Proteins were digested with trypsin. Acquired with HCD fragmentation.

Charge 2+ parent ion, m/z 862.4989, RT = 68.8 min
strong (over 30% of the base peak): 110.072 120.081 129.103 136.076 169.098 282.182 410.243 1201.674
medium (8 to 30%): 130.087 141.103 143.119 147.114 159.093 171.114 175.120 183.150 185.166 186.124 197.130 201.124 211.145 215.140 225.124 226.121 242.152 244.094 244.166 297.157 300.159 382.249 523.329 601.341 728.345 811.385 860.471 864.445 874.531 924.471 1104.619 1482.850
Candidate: GAIPALPTESEALTLLK
Probability: 90%
Modified residues: none; Formula: C78H134N18O25; Calculated mass: 1722.9768 Da; Explained intensity: 39%; Cleavages seen: 6 of 16; Observed mass: 1722.983 Da; Order not fixed by the main ion series: G1-I3, P4-A5, T8-E9, S10-L16
Annotated peaks:
1201.674  y11+
129.103  y1-H2O+
282.182  int(AIP)
410.243  b5+
147.114  y1+
601.341  y11++
242.152  b3+
1482.850  y14+
130.087  y1-NH3+
382.249  a5+
1104.619  y10+
523.329  b6+
874.531  y8+